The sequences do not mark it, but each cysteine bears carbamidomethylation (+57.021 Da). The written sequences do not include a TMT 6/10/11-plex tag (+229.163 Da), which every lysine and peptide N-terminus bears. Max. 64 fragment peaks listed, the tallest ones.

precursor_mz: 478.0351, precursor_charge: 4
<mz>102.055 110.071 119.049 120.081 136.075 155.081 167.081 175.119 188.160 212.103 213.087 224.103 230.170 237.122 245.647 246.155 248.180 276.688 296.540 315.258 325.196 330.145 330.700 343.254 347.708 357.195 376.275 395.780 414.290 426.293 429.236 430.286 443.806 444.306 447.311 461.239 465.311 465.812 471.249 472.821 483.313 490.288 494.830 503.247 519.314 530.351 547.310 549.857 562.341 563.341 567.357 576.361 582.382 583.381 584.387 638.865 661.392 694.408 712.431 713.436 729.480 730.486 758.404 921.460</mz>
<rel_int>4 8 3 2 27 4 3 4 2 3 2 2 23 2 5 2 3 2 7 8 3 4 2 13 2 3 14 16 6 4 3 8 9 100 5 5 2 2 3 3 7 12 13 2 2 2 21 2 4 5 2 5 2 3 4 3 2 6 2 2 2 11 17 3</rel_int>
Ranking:
1. IM[+15.9949]GPNYTPGKK 0.99
Mods: oxidation on M2 | Formula: C78[13C]12H148N17[15N]3O22S | Calculated mass: 1908.1111 Da | Precursor error: +0.1 ppm | Bonds covered: 8 of 10 | Observed mass: 1908.111 Da | Residues whose order the peaks leave open: P4-N5, G9-K10
Peak assignments: 136.075 [immonium Y] | 155.081 [int(GP)] | 212.103 [int(PN)] | 230.170 [whole tag] | 296.540 [y4+++] | 315.258 [a1+] | 343.254 [b1+] | 376.275 [y1+] | 395.780 [y3++] | 426.293 [b2-CH4SO+] | 444.306 [y4++] | 483.313 [b3-CH4SO+] | 490.288 [b2+] | 494.830 [y5++] | 519.314 [a3+] | 547.310 [b3+] | 567.357 [y6-H2O++] | 576.361 [y6++] | 694.408 [b5-CH4SO+] | 758.404 [b5+] | 921.460 [b6+]

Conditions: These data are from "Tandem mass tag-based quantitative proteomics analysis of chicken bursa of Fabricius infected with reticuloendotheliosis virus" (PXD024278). The biological source of the sample is Gallus gallus. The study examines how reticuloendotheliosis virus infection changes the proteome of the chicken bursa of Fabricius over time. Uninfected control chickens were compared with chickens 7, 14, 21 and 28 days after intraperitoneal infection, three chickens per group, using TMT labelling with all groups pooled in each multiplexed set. Recorded for this sample: strain: specific-pathogen-free chicken; material: bursa of Fabricius; fraction: 5. Proteins were proteolysed with trypsin. Instrument = Q Exactive Plus; fragmentation = HCD.